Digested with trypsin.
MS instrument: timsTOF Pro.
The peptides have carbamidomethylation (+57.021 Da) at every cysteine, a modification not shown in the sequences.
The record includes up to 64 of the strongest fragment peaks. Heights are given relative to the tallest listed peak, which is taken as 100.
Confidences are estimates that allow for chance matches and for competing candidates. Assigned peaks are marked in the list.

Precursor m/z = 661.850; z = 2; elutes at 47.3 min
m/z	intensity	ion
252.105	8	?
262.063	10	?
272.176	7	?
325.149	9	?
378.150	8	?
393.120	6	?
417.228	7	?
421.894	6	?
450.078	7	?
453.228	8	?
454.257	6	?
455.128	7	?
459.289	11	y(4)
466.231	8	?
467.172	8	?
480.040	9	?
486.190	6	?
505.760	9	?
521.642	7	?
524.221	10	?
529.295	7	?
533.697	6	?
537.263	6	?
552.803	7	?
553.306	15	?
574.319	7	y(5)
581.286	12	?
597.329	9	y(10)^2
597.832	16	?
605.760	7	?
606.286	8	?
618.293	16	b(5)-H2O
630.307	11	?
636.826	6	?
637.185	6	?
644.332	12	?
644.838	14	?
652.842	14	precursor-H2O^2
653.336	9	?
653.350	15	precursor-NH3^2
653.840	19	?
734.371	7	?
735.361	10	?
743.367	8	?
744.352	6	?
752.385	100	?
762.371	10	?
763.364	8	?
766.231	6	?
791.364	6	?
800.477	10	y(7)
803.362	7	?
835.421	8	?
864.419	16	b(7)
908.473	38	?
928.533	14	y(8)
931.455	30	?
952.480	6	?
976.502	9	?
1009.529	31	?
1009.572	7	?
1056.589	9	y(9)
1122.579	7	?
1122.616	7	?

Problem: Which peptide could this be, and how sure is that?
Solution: EHQQLLDLAQK - near certain

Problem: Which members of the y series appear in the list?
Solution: y4, y5, y7, y8, y9 and y10.